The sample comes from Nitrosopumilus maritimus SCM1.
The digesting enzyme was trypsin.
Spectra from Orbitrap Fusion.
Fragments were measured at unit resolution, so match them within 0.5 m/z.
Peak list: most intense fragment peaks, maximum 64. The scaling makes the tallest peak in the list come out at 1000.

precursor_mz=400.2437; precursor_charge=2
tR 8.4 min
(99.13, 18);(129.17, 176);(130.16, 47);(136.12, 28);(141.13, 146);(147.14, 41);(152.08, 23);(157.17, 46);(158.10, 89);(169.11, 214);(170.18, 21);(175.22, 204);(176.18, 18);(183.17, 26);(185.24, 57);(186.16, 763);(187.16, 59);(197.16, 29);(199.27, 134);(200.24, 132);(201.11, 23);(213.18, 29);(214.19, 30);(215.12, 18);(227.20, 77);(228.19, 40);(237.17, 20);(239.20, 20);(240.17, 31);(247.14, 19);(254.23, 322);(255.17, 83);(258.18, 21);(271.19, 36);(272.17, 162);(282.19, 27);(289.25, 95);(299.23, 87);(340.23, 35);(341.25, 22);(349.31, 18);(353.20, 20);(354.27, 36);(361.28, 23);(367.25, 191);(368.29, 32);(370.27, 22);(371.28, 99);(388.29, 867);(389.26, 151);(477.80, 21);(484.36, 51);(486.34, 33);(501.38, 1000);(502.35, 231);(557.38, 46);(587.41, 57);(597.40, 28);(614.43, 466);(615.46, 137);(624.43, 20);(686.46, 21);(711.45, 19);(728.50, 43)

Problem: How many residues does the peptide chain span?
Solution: It has 7 residues.

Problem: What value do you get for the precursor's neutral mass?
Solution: The neutral mass is 798.473 Da, from (m/z − 1.00728) × 2.

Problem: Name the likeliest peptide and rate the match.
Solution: {"ANIIVNR": "secure"}

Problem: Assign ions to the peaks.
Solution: 175.22 [y1+], 289.25 [y2+], 388.29 [y3+], 501.38 [y4+], 614.43 [y5+], 728.50 [y6+], 186.16 [b2+], 299.23 [b3+], 157.17 [y1-H2O+], 272.17 [y2-NH3+], 370.27 [y3-H2O+], 371.28 [y3-NH3+], 484.36 [y4-NH3+], 169.11 [b2-NH3+], 282.19 [b3-NH3+], 158.10 [a2+ or y1-NH3+], 389.26 [y3+ isotope], 502.35 [y4+ isotope], 615.46 [y5+ isotope]

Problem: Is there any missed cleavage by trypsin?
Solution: No site was missed.

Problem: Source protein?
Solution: Serine hydroxymethyltransferase (glyA, A9A3Y9), residues 347 to 353.

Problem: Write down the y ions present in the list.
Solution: y1, y2, y3, y4, y5 and y6.

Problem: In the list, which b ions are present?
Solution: b2 and b3.